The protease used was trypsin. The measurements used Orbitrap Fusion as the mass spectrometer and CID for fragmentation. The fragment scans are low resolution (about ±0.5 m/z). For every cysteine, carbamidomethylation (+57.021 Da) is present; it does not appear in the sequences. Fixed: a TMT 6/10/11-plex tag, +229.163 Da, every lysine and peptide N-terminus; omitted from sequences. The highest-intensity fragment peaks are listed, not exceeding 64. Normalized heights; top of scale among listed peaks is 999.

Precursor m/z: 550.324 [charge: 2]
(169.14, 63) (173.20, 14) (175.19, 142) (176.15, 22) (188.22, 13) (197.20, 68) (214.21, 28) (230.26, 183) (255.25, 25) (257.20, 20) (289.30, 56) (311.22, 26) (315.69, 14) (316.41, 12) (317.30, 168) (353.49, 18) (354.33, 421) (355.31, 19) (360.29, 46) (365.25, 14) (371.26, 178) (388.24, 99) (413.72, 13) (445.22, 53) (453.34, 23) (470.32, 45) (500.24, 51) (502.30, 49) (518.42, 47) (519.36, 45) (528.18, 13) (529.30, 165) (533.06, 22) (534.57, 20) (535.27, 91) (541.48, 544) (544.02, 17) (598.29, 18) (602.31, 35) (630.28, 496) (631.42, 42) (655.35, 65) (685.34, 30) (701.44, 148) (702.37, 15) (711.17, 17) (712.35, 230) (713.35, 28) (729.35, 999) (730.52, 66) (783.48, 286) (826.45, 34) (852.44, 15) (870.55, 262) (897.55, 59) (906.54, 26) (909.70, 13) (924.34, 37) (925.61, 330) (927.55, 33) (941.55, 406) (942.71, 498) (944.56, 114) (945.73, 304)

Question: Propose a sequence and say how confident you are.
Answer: SAGGQVPVR
Posterior probability: 99%

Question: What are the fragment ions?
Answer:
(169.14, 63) [none] (173.20, 14) [none] (175.19, 142) [y(1)] (176.15, 22) [none] (188.22, 13) [none] (197.20, 68) [none] (214.21, 28) [none] (230.26, 183) [none] (255.25, 25) [none] (257.20, 20) [none] (289.30, 56) [a(1)] (311.22, 26) [none] (315.69, 14) [none] (316.41, 12) [none] (317.30, 168) [b(1)] (353.49, 18) [none] (354.33, 421) [none] (355.31, 19) [none] (360.29, 46) [a(2)] (365.25, 14) [none] (371.26, 178) [y(3)] (388.24, 99) [b(2)] (413.72, 13) [none] (445.22, 53) [b(3)] (453.34, 23) [y(4)-NH3] (470.32, 45) [y(4)] (500.24, 51) [none] (502.30, 49) [b(4)] (518.42, 47) [none] (519.36, 45) [none] (528.18, 13) [none] (529.30, 165) [none] (533.06, 22) [none] (534.57, 20) [none] (535.27, 91) [none] (541.48, 544) [parent-H2O 2+] (544.02, 17) [none] (598.29, 18) [none] (602.31, 35) [a(5)] (630.28, 496) [b(5)] (631.42, 42) [b(5) isotope] (655.35, 65) [y(6)] (685.34, 30) [none] (701.44, 148) [a(6)] (702.37, 15) [none] (711.17, 17) [none] (712.35, 230) [y(7) or b(6)-NH3] (713.35, 28) [none] (729.35, 999) [b(6)] (730.52, 66) [b(6) isotope] (783.48, 286) [y(8)] (826.45, 34) [b(7)] (852.44, 15) [none] (870.55, 262) [none] (897.55, 59) [a(8)] (906.54, 26) [none] (909.70, 13) [none] (924.34, 37) [none] (925.61, 330) [b(8)] (927.55, 33) [none] (941.55, 406) [none] (942.71, 498) [none] (944.56, 114) [none] (945.73, 304) [none]